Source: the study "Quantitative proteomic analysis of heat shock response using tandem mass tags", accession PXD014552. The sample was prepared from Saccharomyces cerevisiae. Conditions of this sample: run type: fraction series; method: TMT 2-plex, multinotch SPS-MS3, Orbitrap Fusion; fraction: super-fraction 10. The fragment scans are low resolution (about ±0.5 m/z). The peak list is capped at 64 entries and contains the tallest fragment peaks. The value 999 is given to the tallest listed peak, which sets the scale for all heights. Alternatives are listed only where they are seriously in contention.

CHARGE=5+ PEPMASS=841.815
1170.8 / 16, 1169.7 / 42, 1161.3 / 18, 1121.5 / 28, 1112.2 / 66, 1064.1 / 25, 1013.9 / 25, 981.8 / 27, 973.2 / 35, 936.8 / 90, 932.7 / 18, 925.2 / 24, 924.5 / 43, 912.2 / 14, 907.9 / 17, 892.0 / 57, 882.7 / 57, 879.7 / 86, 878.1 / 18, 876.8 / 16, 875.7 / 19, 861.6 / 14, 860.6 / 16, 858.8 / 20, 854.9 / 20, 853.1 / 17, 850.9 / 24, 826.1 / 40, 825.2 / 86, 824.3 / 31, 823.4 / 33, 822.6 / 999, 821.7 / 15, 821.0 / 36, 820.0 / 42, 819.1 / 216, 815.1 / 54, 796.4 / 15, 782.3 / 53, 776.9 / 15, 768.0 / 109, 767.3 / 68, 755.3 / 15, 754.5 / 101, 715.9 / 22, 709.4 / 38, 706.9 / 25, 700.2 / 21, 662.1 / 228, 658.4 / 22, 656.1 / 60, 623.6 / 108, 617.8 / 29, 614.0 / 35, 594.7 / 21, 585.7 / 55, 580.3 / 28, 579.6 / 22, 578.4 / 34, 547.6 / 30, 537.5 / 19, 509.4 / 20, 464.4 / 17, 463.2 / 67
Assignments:
463.2 y(2) +SK(+229.16)
578.4 y(3) +D
825.2 y(11)(2+)
1112.2 y(15)(2+)
662.1 b(14)(3+)
754.5 b(16)(3+) +YD
822.6 parent-H3PO4(5+)
464.4 y(2) M+1
Match: (+229.16)-EK(+229.16)TANANQTHSNIDYDT(+79.97)DDGNEK(+229.16)NAIDSK(+229.16) - 0.75 or (+229.16)-EK(+229.16)TANANQT(+79.97)HSNIDYDTDDGNEK(+229.16)NAIDSK(+229.16) - 0.10 or (+229.16)-EK(+229.16)TANANQTHS(+79.97)NIDYDTDDGNEK(+229.16)NAIDSK(+229.16) - 0.05
Same sequence; the site is what is uncertain.